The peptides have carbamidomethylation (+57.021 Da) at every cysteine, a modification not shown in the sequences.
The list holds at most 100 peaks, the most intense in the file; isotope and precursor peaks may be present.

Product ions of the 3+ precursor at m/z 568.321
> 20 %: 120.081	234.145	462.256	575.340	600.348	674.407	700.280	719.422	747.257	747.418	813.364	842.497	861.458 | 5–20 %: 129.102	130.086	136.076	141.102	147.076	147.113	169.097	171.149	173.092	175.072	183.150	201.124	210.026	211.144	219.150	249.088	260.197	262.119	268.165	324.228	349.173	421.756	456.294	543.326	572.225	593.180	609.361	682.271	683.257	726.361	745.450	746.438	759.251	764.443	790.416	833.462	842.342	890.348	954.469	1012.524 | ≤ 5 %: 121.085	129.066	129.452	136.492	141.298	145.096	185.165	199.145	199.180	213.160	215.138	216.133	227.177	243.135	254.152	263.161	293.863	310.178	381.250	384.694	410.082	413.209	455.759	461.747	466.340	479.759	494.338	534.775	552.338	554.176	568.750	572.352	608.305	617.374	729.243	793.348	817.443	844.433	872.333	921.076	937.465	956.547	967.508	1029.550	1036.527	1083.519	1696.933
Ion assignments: 147.113 y1 +K | 234.145 y2 +S | 349.173 y3 +D | 462.256 y4 +L | 575.340 y5 +L | 674.407 y6 +V | 745.450 y7 +A | 842.497 y8 +P | 421.756 y8(2+) | 956.547 y9 +N | 456.294 b4 | 543.326 b5 +S | 600.348 b6 +G | 747.418 b7 +F | 861.458 b8 +N | 479.759 b9(2+) +P | 1029.550 b10 +A | 129.102 y1-H2O | 130.086 y1-NH3 | 216.133 y2-H2O | 263.161 b5-H2O(2+) | 844.433 b8-NH3 | 1012.524 b10-NH3 | 572.352 a6 | 719.422 a7 | 833.462 a8 | 141.102 internal PA-CO | 169.097 internal PA | 185.165 internal VI-CO | 199.180 internal LL-CO | 201.124 internal IS | 213.160 internal VI | 227.177 internal LL | 262.119 internal FN | 268.165 internal PAV | 381.250 internal PAVL | 494.338 internal PAVLL | 609.361 internal PAVLLD | 120.081 imm. F | 121.085 imm. F M+1
Matches:
- RSVISGFNPAVLLDSK | firm, 99%
Modifications: none
Matched intensity: 65%
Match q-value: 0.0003

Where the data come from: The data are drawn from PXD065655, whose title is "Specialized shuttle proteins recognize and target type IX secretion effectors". Material from Flavobacterium johnsoniae was analysed. Sample details: strain: CJ1827 (streptomycin-resistant derivative of ATCC 17061); material: cell lysate; medium: Casitone Yeast Extract (CYE); extract: anti-GFP co-immunoprecipitation after DSSO cross-linking. Digestion: trypsin. The mass spectrometer used for acquisition was Q Exactive Plus. Fragment peaks have been charge-reduced to 1+ wherever their charge could be determined.